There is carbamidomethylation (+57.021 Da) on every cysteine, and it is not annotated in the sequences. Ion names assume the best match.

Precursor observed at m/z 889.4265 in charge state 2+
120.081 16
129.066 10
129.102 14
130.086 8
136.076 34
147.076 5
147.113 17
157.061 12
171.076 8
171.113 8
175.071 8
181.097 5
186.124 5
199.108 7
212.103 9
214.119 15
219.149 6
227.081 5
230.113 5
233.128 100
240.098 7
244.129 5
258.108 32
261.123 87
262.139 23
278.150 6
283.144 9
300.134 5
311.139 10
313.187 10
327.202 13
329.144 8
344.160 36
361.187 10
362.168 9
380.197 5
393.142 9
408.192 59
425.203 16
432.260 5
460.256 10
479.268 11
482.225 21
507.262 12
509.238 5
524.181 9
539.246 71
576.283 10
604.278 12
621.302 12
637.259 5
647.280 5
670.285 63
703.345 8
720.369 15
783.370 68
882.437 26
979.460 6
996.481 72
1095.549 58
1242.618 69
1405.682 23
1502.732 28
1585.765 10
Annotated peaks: 147.11 is y1 +K | 262.14 is y2 +D | 425.20 is y3 +Y | 482.23 is y4 +G | 539.25 is y5 +G | 670.29 is y6 +M | 783.37 is y7 +L | 882.44 is y8 +V | 996.48 is y9 +N | 1095.55 is y10 +V | 1242.62 is y11 +F | 1405.68 is y12 +Y | 703.35 is y12^2+ | 1502.73 is y13 +P | 175.07 is b2 +SS | 129.10 is y1-18 | 130.09 is y1-17 | 244.13 is y2-18 | 979.46 is y9-17 | 1585.77 is y14-18 | 157.06 is b2-18 | 258.11 is b3-18 | 147.08 is a2 | 171.11 is internal-TP-28 | 181.10 is internal-TP-18 | 186.12 is internal-VN-28 | 199.11 is internal-TP | 214.12 is internal-VN | 233.13 is internal-PY-28 | 261.12 is internal-PY | 283.14 is internal-YF-28 | 311.14 is internal-YF | 313.19 is internal-VNV | 327.20 is internal-NVL | 344.16 is internal-TPY-18 | 361.19 is internal-FVN | 362.17 is internal-TPY | 393.14 is internal-GGYD | 408.19 is internal-PYF | 460.26 is internal-FVNV | 507.26 is internal-PYFV | 509.24 is internal-TPYF | 621.30 is internal-PYFVN | 720.37 is internal-PYFVNV | 120.08 is imm F | 136.08 is imm Y
Possible sequences: {"SSTPYFVNVLMGGYDK": 0.99}
Theoretical neutral mass: 1776.8393 Da | Error: -0.5 ppm | Backbone bonds with an ion: 14 of 15 | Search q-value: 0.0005 | Neutral mass: 1776.838 Da

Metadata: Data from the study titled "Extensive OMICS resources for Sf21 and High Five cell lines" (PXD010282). Species in the dataset: Spodoptera frugiperda and Trichoplusia ni. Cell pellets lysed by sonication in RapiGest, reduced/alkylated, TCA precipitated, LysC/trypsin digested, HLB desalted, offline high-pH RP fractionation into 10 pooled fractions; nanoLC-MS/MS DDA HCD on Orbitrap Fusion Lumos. Sample details: strain: Sf21; material: cells; extract: tryptic peptides, high pH reversed-phase prefractionated; method: MaxQuant Andromeda peak list, HCD FTMS. Proteolysis: trypsin. Fragments with a clear isotope pattern were recalculated as singly charged ions.